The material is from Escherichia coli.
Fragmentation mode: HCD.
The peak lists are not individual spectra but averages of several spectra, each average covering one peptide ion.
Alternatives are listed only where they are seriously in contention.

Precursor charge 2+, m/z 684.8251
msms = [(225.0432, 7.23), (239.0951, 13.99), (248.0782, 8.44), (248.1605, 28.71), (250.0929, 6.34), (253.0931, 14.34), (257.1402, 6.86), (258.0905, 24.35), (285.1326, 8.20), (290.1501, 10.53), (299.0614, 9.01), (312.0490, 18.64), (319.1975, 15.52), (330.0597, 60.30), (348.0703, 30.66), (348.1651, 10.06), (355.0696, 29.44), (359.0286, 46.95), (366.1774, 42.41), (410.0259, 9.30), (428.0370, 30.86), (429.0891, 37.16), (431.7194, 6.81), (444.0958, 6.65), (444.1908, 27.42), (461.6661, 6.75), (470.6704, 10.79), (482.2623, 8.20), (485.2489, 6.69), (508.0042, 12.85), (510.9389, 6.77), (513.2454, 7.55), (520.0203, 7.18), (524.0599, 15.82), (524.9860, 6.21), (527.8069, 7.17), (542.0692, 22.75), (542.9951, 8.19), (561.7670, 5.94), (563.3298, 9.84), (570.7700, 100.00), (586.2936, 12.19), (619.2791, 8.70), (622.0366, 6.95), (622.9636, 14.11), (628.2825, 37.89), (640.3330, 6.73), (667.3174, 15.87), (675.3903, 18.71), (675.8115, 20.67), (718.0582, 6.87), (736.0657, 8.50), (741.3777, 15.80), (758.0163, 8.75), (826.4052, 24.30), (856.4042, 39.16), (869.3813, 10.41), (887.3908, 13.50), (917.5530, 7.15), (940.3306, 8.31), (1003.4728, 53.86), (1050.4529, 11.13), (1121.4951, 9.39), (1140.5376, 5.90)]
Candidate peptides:
* IDHFDTSAYATK (99%)
Mods: none | Chemical formula: C61H89N15O21 | From protein: 3-oxoacyl-[acyl-carrier-protein] synthase 2 (fabF, P0AAI5) | Residues: 38-49 | Taxon: Escherichia coli
Ions assigned: 570.7700 is y10++, 1003.4728 is y9+, 366.1774 is b3+, 856.4042 is y8+, 248.1605 is y2+, 741.3777 is y7+, 319.1975 is y3+, 253.0931 is int(DH), 887.3908 is b8+, 1050.4529 is b9+, 869.3813 is b8-H2O+, 348.1651 is b3-H2O+, 1121.4951 is b10+, 619.2791 is y11-H2O++, 285.1326 is int(HF), 482.2623 is y4+, 513.2454 is b4+, 257.1402 is int(HF-CO), 640.3330 is y6+, 485.2489 is a4+, 561.7670 is y10-H2O++, 1140.5376 is y10+